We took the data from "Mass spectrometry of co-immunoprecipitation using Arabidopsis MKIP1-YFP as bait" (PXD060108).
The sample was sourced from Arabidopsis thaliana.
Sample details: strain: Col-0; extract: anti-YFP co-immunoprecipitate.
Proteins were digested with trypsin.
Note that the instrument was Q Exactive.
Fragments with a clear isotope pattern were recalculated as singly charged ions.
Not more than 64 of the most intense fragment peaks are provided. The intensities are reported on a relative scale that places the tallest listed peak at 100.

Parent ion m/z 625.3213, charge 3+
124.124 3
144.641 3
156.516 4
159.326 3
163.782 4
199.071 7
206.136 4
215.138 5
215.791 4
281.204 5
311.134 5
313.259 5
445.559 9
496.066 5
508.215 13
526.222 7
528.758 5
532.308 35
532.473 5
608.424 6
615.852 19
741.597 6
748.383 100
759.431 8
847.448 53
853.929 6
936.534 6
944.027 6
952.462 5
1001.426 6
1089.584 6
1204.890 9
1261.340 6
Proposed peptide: EAQNTIQELVSESGQLK (prob. 90%)
Elemental formula: C78H132N22O31
Calculated mass: 1872.9429 Da
Mass error: -0.4 ppm
Share of listed intensity explained: 57%
Backbone bonds with an ion: 4 of 16
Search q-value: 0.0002
Precursor neutral mass: 1872.942 Da
Residues the ladder does not order: E1-Q7, E8-L9, S11-E12, S13-K17
Fragment matches:
m/z 215.138: int. TI
m/z 311.134: b3-H2O
m/z 526.222: b5-H2O
m/z 532.308: y5
m/z 748.383: y7
m/z 847.448: y8
m/z 1089.584: y10